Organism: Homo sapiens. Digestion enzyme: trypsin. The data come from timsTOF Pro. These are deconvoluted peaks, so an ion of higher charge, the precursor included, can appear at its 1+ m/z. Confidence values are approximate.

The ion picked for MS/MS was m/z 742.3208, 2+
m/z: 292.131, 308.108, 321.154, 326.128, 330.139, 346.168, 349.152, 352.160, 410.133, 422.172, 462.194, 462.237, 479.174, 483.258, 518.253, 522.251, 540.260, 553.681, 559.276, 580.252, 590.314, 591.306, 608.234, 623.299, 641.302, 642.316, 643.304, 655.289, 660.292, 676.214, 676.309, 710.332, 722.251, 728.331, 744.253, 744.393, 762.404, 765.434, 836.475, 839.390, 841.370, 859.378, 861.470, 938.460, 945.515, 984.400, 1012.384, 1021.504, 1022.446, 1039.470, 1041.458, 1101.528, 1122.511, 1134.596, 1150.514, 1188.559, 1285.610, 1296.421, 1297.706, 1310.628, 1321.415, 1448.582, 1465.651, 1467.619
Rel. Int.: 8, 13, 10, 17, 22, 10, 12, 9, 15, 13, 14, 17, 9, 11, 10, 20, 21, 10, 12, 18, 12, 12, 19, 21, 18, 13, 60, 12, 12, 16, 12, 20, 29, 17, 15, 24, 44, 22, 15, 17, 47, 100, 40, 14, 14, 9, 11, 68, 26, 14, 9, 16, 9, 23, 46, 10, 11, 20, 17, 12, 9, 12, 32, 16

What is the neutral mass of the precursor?
The calculation (m/z − 1.00728) × 2 returns 1482.627 Da.

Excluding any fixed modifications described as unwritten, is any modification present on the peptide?
No, there is none to report.

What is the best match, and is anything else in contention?
HGMTLTSMYQNSN, 99%

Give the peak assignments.
mz,ion
321.15,b6^2
326.13,b3
330.14,int. QNS
462.19,y4
522.25,b5-H2O
540.26,b5
608.23,y5-NH3
623.30,b6-H2O
641.30,b6
710.33,b7-H2O
728.33,b7
841.37,b8-H2O
859.38,b8
1022.45,b9
1039.47,y9-H2O
1122.51,a10
1150.51,b10